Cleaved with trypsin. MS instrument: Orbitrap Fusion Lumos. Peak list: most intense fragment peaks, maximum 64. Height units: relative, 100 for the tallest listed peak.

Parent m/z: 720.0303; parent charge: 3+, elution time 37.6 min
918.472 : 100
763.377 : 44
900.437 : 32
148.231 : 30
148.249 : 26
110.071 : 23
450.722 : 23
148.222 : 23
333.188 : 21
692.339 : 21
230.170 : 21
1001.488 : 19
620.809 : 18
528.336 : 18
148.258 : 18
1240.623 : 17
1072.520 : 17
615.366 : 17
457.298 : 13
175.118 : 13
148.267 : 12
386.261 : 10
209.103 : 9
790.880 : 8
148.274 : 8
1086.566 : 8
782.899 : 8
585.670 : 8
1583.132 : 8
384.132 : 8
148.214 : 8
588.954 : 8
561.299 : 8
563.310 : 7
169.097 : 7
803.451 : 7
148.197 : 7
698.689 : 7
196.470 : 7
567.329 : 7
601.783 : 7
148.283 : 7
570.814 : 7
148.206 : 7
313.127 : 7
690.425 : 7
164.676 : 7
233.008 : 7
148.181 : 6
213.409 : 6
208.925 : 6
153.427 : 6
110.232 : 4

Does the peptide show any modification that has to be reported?
Yes, as follows: a TMT 6/10/11-plex tag on the N-terminus.

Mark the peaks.
y1 +R (175.118) | y3 +SA (333.188) | y5 +LD (561.299) | y6 +M (692.339) | y7 +A (763.377) | y8 +H (900.437) | y8^2+ (450.722) | y9 +T (1001.488) | y10 +A (1072.520) | y12 +PA (1240.623) | y12^2+ (620.809) | b2 +[TMT6plex]-GV (386.261) | b3 +A (457.298) | b4 +A (528.336) | b5 +S (615.366) | b7 +TS (803.451) | b8 +D (918.472) | b10 +PA (1086.566) | int(PA) (169.097) | int(HA) (209.103) | imm H (110.071) | tag ion (230.170)

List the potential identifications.
[TMT6plex]-GVAASTSDPAATHAMLDSAR, probability 0.99

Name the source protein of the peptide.
Talin 2 (TLN2, A0ABI7ZL41), residues 1139 to 1158.

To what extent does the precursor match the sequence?
Error in ppm: +0.2 (calculated m/z 720.0302).

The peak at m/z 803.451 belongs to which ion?
The peak at m/z 803.451 belongs to b7, i.e. the first 7 residues (GVAASTS), charge 1+.